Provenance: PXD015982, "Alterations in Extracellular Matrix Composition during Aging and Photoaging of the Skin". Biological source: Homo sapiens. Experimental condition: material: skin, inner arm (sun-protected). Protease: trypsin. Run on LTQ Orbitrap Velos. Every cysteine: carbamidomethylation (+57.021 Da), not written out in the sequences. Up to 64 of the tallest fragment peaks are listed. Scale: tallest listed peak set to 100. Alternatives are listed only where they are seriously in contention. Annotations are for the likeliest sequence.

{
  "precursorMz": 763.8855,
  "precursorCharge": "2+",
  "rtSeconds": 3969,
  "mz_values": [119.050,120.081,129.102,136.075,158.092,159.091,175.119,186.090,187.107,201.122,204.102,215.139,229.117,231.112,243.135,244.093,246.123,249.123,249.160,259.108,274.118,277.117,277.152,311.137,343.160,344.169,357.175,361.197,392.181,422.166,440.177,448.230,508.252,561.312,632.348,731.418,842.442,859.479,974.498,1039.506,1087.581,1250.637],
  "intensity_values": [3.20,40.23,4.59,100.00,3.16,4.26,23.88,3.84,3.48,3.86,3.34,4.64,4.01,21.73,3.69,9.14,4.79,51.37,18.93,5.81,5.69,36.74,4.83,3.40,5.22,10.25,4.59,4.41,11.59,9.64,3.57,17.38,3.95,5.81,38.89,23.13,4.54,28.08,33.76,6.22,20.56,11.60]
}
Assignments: 120.081 (Imm-F); 136.075 (Imm-Y); 158.092 (y1-NH3+); 159.091 (Imm-W); 175.119 (y1+); 201.122 (int. LS); 229.117 (int. LD); 244.093 (int. DQ); 246.123 (int. SW-CO); 249.123 (a2+); 249.160 (int. YL-CO); 259.108 (b2-H2O+); 274.118 (int. SW); 277.117 (b2+); 277.152 (int. YL); 311.137 (int. FY); 343.160 (int. DQV); 344.169 (y2-NH3+); 357.175 (int. LDQ); 361.197 (y2+); 392.181 (int. YLD); 422.166 (b3-H2O+); 440.177 (b3+); 448.230 (y3+); 561.312 (y4+); 632.348 (y5+); 731.418 (y6+); 842.442 (y7-NH3+); 859.479 (y7+); 974.498 (y8+); 1087.581 (y9+); 1250.637 (y10+)
Suggested sequence: EFYLDQVALSWR, probability 0.99
Molecular formula: C72H103N17O20
Error: -0.1 ppm
Intensity explained: 90%
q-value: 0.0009
Species: Homo sapiens
Peptide ends: one end was not made by the enzyme